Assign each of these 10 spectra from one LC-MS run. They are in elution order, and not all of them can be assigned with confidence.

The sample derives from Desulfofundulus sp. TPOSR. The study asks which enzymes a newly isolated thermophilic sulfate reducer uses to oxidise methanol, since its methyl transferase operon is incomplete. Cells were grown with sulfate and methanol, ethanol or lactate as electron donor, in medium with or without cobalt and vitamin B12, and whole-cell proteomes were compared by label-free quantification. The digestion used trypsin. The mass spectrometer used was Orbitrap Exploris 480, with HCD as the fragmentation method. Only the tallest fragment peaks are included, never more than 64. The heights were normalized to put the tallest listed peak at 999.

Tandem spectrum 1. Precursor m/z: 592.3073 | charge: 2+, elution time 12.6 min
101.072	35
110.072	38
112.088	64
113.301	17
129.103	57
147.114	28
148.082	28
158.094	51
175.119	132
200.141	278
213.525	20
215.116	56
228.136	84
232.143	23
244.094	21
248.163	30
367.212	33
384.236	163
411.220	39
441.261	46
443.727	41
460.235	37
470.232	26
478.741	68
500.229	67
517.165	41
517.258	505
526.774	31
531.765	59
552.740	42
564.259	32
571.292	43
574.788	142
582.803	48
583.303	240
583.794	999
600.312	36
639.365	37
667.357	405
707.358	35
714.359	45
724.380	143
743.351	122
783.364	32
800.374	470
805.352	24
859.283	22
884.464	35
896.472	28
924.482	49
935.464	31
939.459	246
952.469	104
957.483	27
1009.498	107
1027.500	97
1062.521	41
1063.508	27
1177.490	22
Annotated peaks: 175.12 y1; 232.14 y2; 460.24 y4; 517.26 y5; 743.35 y7; 800.37 y8; 478.74 y9++; 228.14 b2; 384.24 b3; 441.26 b4; 667.36 b6; 724.38 b7; 411.22 b8++; 952.47 b9; 1009.50 b10; 158.09 y1-NH3; 215.12 y2-NH3; 500.23 y5-NH3; 939.46 y9-NH3; 470.23 y9-NH3++; 526.77 y10-NH3++; 367.21 b3-NH3; 707.36 b7-NH3; 200.14 a2; 639.37 a6; 924.48 a9; 583.30 precursor-H2O++; 583.79 precursor-NH3++; 112.09 Imm-R-NH3
Proposed sequence: NIRGPEGPMGR - 99%
Modified residues: none; Theoretical neutral mass: 1182.5928 Da; Share of listed intensity explained: 80%; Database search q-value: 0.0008; Cleavage: one end was not made by the enzyme

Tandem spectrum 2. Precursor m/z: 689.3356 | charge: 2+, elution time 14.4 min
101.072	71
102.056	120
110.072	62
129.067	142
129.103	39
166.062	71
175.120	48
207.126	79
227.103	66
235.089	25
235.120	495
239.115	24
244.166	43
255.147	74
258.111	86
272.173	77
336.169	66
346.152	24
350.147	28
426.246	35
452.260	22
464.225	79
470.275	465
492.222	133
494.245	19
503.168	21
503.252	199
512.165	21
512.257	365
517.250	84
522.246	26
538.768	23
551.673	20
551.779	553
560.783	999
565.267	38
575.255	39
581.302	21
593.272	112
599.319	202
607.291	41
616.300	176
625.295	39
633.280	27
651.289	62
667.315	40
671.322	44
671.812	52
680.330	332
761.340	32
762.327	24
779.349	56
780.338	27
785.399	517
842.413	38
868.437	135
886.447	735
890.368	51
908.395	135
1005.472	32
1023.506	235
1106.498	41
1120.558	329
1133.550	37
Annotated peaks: 175.12 y1; 272.17 y2; 470.28 y4; 599.32 y5; 785.40 y6; 886.45 y7; 1023.51 y8; 512.26 y8++; 1120.56 y9; 560.78 y9++; 129.07 b2; 258.11 b3; 492.22 b5; 593.27 b6; 779.35 b7; 908.40 b8; 1106.50 b10; 255.15 y2-NH3; 452.26 y4-H2O; 581.30 y5-H2O; 868.44 y7-H2O; 503.25 y8-H2O++; 551.78 y9-H2O++; 616.30 y10-H2O++; 575.26 b6-H2O; 761.34 b7-H2O; 101.07 a2; 464.23 a5; 680.33 precursor-H2O++; 207.13 PH-CO internal; 227.10 EP internal; 235.12 PH internal; 239.12 HT internal; 336.17 PHT internal; 522.25 PHTW internal; 651.29 PHTWE internal; 102.06 Imm-E; 110.07 Imm-H
Proposed sequence: GAEPHTWEPTPR - 99%
Modified residues: none; Theoretical neutral mass: 1376.6473 Da; Share of listed intensity explained: 89%; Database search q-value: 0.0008; Cleavage: one end was not made by the enzyme

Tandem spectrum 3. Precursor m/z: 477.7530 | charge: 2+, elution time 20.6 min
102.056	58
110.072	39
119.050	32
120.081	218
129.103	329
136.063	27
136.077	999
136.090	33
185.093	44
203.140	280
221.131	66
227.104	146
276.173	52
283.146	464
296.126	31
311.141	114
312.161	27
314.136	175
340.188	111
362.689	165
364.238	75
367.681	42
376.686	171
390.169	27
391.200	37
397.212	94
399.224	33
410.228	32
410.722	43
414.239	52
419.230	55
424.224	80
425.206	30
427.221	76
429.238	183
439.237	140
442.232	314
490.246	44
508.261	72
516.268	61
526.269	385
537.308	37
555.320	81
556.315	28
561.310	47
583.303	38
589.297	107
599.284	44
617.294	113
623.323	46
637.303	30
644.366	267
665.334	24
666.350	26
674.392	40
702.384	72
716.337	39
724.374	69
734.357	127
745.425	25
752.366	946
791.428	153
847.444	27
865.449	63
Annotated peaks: 203.14 y2; 429.24 y4; 516.27 y5; 644.37 y6; 791.43 y7; 311.14 b2; 439.24 b3; 526.27 b4; 623.32 b5; 312.16 b5++; 752.37 b6; 376.69 b6++; 865.45 b7; 508.26 b4-H2O; 734.36 b6-H2O; 367.68 b6-H2O++; 847.44 b7-H2O; 424.22 b7-H2O++; 283.15 a2; 724.37 a6; 185.09 SP internal; 227.10 PE internal; 276.17 FK internal; 296.13 SPE-H2O internal; 314.14 SPE internal; 340.19 PEI internal; 427.22 SPEI internal; 442.23 KSPE internal; 102.06 Imm-E; 120.08 Imm-F; 136.08 Imm-Y
Proposed sequence: YFKSPEIA - 99%
Modified residues: none; Theoretical neutral mass: 953.4858 Da; Share of listed intensity explained: 75%; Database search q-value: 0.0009; Cleavage: one end was not made by the enzyme

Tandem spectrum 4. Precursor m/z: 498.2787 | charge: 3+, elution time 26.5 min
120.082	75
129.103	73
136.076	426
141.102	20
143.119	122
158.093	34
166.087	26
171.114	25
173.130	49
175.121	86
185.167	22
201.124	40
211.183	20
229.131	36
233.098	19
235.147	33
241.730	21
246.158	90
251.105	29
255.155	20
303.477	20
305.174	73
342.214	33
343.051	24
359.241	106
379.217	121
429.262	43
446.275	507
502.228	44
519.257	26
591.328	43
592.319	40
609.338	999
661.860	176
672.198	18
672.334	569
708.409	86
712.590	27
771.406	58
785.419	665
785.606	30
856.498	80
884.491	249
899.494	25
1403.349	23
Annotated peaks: 175.12 y1; 246.16 y2; 359.24 y3; 446.28 y4; 609.34 y5; 305.17 y5++; 708.41 y6; 661.86 y11++; 171.11 b2; 672.33 b6; 785.42 b7; 884.49 b8; 158.09 y1-NH3; 229.13 y2-NH3; 342.21 y3-NH3; 591.33 y5-H2O; 143.12 a2; 856.50 a8; 173.13 SI-CO internal; 201.12 SI internal; 251.11 YS internal; 502.23 TRED internal; 136.08 Imm-Y
Proposed sequence: GITREDLVYSIAR - 99%
Modified residues: none; Theoretical neutral mass: 1491.8045 Da; Share of listed intensity explained: 85%; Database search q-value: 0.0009; Cleavage: one end was not made by the enzyme

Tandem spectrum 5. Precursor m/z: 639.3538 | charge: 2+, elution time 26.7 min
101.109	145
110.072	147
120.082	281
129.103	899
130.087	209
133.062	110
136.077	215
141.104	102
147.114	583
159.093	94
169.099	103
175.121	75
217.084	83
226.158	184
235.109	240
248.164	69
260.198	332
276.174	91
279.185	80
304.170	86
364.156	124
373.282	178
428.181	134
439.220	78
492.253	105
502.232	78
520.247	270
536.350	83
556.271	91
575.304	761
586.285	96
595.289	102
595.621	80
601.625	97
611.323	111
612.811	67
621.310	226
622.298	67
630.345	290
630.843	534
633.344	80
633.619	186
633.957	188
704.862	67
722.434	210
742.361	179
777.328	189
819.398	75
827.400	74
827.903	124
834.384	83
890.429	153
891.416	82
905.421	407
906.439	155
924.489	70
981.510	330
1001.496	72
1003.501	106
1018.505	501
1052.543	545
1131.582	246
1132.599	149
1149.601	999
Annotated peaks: 147.11 y1; 260.20 y2; 373.28 y3; 536.35 y4; 722.43 y5; 924.49 y7; 981.51 y8; 1052.54 y9; 1149.60 y10; 575.30 y10++; 226.16 b2; 556.27 b6; 742.36 b7; 905.42 b8; 1018.51 b9; 1131.58 b10; 129.10 y1-H2O; 130.09 y1-NH3; 279.19 b3-H2O; 101.11 a1; 630.35 precursor-H2O++; 630.84 precursor-NH3++; 141.10 PA-CO internal; 169.10 PA internal; 428.18 PAGSD internal; 136.08 Imm-Y; 159.09 Imm-W
Proposed sequence: KPAGSDWYLLK - 99%
Modified residues: none; Theoretical neutral mass: 1276.6816 Da; Share of listed intensity explained: 66%; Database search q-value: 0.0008; Cleavage: one end was not made by the enzyme

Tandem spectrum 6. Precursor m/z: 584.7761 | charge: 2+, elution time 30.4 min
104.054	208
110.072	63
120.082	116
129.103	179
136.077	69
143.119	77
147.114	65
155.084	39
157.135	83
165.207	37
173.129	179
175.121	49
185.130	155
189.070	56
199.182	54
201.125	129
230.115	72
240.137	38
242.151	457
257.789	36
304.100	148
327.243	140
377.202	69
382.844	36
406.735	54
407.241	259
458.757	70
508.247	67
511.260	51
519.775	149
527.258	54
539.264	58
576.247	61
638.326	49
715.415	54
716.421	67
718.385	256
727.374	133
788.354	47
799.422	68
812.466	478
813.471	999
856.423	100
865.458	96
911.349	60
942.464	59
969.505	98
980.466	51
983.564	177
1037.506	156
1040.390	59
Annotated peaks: 147.11 y1; 377.20 y3; 508.25 y4; 718.39 y6; 865.46 y7; 980.47 y8; 1037.51 y9; 189.07 b2; 304.10 b3; 129.10 y1-H2O; 104.05 Imm-M; 120.08 Imm-F
Proposed sequence: MGDFPLMTEK - 99%
Modified residues: none; Theoretical neutral mass: 1167.5304 Da; Share of listed intensity explained: 23%; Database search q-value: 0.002; Cleavage: one end was not made by the enzyme

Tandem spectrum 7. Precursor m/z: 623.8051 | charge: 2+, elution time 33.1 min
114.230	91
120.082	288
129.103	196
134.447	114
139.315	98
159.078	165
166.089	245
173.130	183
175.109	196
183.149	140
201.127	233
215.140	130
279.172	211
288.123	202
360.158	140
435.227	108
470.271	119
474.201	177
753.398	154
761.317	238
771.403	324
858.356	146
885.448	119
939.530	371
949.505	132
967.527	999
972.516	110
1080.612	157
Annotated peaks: 175.11 y2; 159.08 b2; 288.12 b3; 761.32 b7; 360.16 PFD internal; 474.20 PFDN internal; 120.08 Imm-F
Proposed sequence: TGEPFDNPITVG - 90%
Modified residues: none; Theoretical neutral mass: 1245.5877 Da; Share of listed intensity explained: 24%; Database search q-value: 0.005; Cleavage: one end was not made by the enzyme

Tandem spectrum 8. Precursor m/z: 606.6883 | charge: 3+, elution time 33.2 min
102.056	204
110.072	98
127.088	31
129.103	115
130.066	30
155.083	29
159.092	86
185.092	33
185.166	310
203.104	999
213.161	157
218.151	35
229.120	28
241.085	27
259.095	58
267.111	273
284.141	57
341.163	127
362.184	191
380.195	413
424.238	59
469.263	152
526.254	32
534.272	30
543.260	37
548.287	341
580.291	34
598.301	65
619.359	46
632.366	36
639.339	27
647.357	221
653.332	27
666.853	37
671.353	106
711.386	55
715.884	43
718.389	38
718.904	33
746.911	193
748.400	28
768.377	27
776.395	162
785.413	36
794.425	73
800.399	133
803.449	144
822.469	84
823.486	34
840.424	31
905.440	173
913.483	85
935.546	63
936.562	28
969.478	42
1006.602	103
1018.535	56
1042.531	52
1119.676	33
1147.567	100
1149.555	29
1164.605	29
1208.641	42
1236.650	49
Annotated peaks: 218.15 y2; 822.47 y7; 935.55 y8; 1006.60 y9; 1119.68 y10; 632.37 y12++; 718.39 y14++; 746.91 y15++; 803.45 y16++; 213.16 b2; 129.10 y1-H2O; 794.43 b9-H2O; 185.17 a2; 102.06 Imm-E
Proposed sequence: VIIGGDGSLAIAKELYAK - 99%
Modified residues: none; Theoretical neutral mass: 1817.0299 Da; Share of listed intensity explained: 24%; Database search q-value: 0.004; Cleavage: one end was not made by the enzyme

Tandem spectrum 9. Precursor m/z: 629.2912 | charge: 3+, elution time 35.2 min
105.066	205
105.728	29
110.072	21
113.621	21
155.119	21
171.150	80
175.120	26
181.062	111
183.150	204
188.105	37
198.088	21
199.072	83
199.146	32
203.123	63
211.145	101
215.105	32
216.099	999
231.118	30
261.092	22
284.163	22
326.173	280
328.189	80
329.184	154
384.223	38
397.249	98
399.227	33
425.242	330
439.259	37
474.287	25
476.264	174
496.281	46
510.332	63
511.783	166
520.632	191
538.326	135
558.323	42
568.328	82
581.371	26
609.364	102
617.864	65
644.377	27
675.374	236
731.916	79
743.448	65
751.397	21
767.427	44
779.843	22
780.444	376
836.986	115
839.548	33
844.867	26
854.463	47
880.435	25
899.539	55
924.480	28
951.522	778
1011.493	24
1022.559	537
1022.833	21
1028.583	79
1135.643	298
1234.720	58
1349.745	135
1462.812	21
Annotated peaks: 751.40 y5; 880.44 y6; 1011.49 y7; 779.84 y12++; 199.15 b2; 328.19 b3; 171.15 a2; 110.07 Imm-H
Proposed sequence: VVESMEEAMEHIYRY - 55%; other - 45%

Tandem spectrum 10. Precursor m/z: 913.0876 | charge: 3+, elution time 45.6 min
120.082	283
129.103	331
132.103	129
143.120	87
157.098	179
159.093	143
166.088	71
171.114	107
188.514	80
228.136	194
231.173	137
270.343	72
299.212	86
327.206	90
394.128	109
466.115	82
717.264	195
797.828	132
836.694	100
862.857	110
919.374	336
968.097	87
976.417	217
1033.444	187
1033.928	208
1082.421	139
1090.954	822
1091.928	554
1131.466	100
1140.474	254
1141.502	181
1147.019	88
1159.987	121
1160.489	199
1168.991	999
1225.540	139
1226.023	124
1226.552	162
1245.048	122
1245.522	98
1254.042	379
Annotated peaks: 132.10 y1; 231.17 y2; 394.13 b3; 717.26 b5; 919.37 b7; 797.83 b13++; 1033.44 b18++; 1090.95 b19++; 1140.47 b20++; 1168.99 b21++; 1225.54 b22++; 1254.04 b23++; 1082.42 b19-NH3++; 1131.47 b20-H2O++; 1159.99 b21-H2O++; 1160.49 b21-NH3++; 1245.05 b23-H2O++; 1245.52 b23-NH3++; 129.10 VG-CO internal; 143.12 GI-CO internal; 157.10 VG internal; 171.11 GI internal; 228.14 GGI internal; 327.21 VGLG internal; 159.09 Imm-W
Proposed sequence: DYDWHTTAMDRAMEGGIDDVGLGVL - 80%; DYDWHTTAMDRAMEGGIDDVGIGVL - 10%
I/L variants: identical fragment masses.